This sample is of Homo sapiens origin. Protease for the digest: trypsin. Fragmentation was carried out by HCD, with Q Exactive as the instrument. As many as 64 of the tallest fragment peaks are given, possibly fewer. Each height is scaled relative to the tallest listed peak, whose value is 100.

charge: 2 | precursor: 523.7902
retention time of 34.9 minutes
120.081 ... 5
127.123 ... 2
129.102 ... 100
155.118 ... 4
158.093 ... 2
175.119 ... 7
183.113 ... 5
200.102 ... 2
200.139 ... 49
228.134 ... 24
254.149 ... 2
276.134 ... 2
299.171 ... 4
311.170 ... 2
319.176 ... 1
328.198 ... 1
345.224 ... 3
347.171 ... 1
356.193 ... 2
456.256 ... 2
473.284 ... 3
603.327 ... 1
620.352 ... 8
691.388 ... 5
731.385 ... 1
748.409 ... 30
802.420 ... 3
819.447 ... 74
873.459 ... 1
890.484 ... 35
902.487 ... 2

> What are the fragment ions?
y_1 = 175.119 | y_3 = 345.224 | y_4 = 473.284 | y_5 = 620.352 | y_6 = 691.388 | y_7 = 748.409 | y_8 = 819.447 | y_9 = 890.484 | b_2 = 228.134 | b_3 = 299.171 | b_4 = 356.193 | y_1-NH3 = 158.093 | y_3-NH3 = 328.198 | y_4-NH3 = 456.256 | y_5-NH3 = 603.327 | y_7-NH3 = 731.385 | y_8-NH3 = 802.420 | y_9-NH3 = 873.459 | a_1 = 129.102 | a_2 = 200.139 | internal AAG = 200.102 | internal FQ = 276.134 | internal AFQ = 347.171 | imm. F = 120.081

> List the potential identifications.
[+57.0215]-VAAGAFQGLR
Reliability: 0.85
Next best: another sequence or form 0.15

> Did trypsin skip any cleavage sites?
No site was missed.